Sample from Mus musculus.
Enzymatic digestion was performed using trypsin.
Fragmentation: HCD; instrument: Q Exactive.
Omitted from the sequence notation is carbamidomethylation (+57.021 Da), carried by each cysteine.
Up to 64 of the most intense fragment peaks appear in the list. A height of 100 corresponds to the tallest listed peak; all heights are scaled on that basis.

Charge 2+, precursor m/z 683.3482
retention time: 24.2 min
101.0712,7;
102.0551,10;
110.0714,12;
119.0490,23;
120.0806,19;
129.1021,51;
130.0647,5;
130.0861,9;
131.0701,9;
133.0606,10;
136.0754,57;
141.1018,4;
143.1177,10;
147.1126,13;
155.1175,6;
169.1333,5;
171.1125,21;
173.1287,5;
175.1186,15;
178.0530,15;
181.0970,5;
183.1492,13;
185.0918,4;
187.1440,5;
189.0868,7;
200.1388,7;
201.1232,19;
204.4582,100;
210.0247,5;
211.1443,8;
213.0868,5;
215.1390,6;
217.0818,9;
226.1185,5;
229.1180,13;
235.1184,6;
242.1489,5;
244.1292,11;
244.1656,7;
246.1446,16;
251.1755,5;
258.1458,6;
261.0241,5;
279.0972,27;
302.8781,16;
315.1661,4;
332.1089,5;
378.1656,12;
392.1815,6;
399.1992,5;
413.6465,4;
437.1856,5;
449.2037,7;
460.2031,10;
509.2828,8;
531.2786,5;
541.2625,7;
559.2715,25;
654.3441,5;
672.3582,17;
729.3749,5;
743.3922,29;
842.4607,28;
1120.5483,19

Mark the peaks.
102.0551 is immonium E, 133.0606 is y2, 136.0754 is immonium Y, 189.0868 is a2, 217.0818 is b2, 246.1446 is y3, 332.1089 is b3, 378.1656 is internal-VYD, 392.1815 is internal-YDL, 449.2037 is internal-AVYD, 460.2031 is b4, 509.2828 is y10-17^2, 531.2786 is a5, 541.2625 is b5-18, 559.2715 is b5, 654.3441 is b6-18, 672.3582 is b6, 743.3922 is b7, 842.4607 is b8, 1120.5483 is b10

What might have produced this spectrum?
SEDKVIAVYDLGG (confidence 99%)

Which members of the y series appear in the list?
y2 and y3.

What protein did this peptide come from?
Stress-70 protein, mitochondrial (Hspa9, P38647), residues 235 to 247.

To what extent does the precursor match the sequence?
The theoretical value, m/z 683.3485, yields a relative error of -0.4 ppm.

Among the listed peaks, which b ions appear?
b2, b3, b4, b5, b6, b7, b8 and b10.